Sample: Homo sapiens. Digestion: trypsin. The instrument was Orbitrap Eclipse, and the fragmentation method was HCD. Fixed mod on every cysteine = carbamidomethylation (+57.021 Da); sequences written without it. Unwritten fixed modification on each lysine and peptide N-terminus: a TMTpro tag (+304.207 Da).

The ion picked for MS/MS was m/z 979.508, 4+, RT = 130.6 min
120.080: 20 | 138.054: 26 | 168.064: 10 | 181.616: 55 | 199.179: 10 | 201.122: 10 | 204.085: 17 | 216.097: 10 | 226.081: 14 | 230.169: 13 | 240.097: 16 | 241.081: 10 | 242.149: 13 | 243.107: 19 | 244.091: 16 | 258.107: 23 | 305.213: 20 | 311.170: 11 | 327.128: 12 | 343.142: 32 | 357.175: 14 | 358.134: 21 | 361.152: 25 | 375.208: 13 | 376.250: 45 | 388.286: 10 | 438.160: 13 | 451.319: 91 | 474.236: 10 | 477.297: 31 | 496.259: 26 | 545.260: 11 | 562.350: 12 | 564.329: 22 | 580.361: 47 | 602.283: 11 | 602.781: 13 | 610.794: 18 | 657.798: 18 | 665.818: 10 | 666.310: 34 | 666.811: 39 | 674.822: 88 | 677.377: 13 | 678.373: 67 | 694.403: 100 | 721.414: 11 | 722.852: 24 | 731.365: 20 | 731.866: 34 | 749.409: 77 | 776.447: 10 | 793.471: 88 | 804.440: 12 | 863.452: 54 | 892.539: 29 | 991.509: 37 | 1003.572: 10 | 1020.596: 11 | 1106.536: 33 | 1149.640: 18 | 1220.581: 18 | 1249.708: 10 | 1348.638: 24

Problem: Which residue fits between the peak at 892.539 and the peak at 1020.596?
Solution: The observed gap, 128.057, agrees with the residue mass of glutamine (Q), 128.059.

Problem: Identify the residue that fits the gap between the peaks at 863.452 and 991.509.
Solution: The residue matching the gap of 128.057 is glutamine (Q), residue mass 128.059.

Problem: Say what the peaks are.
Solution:
| m/z | ion |
|---|---|
| 451.32 | y1 |
| 580.36 | y2 |
| 694.40 | y3 |
| 793.47 | y4 |
| 892.54 | y5 |
| 1020.60 | y6 |
| 1149.64 | y7 |
| 376.25 | b1 |
| 477.30 | b2 |
| 564.33 | b3 |
| 678.37 | b4 |
| 749.41 | b5 |
| 863.45 | b6 |
| 991.51 | b7 |
| 1106.54 | b8 |
| 1220.58 | b9 |
| 1348.64 | b10 |
| 562.35 | y2-H2O |
| 677.38 | y3-NH3 |
| 776.45 | y4-NH3 |
| 1003.57 | y6-NH3 |
| 721.41 | a5 |
| 201.12 | internal SI |
| 216.10 | internal NT |
| 240.10 | internal QE-H2O |
| 242.15 | internal QI |
| 243.11 | internal NQ |
| 244.09 | internal QD |
| 258.11 | internal QE |
| 343.14 | internal ICS-H2O |
| 357.18 | internal VEQ |
| 358.13 | internal NQD |
| 361.15 | internal ICS |
| 474.24 | internal ICSI |
| 120.08 | immonium F |
| 305.21 | cleaved tag |

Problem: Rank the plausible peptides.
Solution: ATSNANQDNQICSILLQENTFVEQVVNEK [99%]

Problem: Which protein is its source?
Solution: GRIP and coiled-coil domain-containing protein 2 (GCC2, Q8IWJ2), residues 305 to 333.